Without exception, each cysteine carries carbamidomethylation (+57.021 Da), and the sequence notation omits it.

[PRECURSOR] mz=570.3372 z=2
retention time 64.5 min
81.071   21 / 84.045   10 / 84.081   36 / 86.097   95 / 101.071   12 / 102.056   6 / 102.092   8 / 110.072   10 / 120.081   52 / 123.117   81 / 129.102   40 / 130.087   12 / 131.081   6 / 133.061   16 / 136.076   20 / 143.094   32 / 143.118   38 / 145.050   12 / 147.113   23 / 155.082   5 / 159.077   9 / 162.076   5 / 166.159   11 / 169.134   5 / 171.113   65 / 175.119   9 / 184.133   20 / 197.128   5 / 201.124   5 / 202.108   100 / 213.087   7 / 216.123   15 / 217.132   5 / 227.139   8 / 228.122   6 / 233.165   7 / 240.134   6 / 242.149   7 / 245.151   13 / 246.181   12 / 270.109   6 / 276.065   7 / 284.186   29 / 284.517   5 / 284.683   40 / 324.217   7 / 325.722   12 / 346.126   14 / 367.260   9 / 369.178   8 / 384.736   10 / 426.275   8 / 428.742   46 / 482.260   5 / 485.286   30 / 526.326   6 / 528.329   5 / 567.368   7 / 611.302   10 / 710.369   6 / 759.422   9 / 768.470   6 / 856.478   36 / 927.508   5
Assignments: [(84.045, "immonium E-H2O"), (84.081, "immonium K-NH3"), (86.097, "immonium L/I"), (102.056, "immonium E"), (129.102, "y1-H2O"), (130.087, "y1-NH3"), (143.118, "a2"), (147.113, "y1"), (171.113, "b2"), (246.181, "y2"), (270.109, "internal-PGD"), (369.178, "internal-PGDV"), (428.742, "y8^2+"), (482.260, "internal-PGDVL"), (485.286, "y9^2+"), (611.302, "internal-PGDVLE"), (759.422, "y7"), (856.478, "y8")]
Putative peptide: AVLPGDVLEVK
Estimated probability: 0.99
Elemental formula: C52H90N12O16 | Calculated mass: 1138.6598 Da | Mass error: +0.1 ppm | Share of listed intensity explained: 41% | Taxon: Ectocarpus siliculosus | Order not shown by the fragments: A1-V2, G5-E9

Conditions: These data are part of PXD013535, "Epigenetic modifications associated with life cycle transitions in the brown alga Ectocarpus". Sample species: Ectocarpus siliculosus. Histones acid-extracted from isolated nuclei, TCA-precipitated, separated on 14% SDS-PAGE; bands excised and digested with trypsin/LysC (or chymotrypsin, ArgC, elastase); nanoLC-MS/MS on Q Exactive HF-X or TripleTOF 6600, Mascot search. Conditions of this sample: strain: Ec32; material: histones from isolated nuclei; extract: acid-extracted histones, SDS-PAGE gel band, protease digest. Enzymatic digestion was performed using trypsin. Instrument and fragmentation method: Q Exactive HF-X, HCD.